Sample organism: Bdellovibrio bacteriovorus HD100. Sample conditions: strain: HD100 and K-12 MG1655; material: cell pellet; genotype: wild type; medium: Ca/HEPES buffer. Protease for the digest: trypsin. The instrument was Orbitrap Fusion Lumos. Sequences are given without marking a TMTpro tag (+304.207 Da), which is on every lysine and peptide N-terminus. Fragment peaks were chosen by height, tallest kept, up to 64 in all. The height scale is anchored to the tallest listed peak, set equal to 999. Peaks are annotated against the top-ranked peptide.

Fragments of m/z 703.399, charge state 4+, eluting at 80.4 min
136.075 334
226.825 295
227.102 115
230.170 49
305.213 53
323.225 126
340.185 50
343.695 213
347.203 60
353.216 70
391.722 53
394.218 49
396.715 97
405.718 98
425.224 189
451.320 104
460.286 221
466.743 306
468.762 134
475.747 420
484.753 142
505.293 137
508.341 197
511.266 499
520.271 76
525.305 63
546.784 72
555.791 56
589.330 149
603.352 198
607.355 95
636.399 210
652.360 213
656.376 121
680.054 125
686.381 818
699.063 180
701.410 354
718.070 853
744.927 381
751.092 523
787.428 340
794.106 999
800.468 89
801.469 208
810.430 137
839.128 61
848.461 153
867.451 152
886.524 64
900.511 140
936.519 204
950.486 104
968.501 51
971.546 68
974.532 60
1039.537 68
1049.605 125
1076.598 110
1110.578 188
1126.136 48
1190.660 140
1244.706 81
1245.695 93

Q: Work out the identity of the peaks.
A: 451.320 = y1 +K, 508.341 = y2 +G, 636.399 = y3 +Q, 936.519 = y5 +HY, 468.762 = y5++, 1049.605 = y6 +L, 525.305 = y6++, 603.352 = y8++ +GV, 701.410 = y10++ +PV, 744.927 = y11++ +S, 801.469 = y12++ +I, 886.524 = y14++ +AV, 505.293 = b2 +EA, 652.360 = b3 +F, 810.430 = b5 +GT, 867.451 = b6 +G, 968.501 = b7 +T, 1039.537 = b8 +A, 1110.578 = b9 +A, 391.722 = y4-NH3++, 950.486 = b7-H2O, 353.216 = internal PVGV, 136.075 = imm Y, 305.213 = intact tag

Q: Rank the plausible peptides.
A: EAFGTGTAAVISPVGVLHYQGK (99%)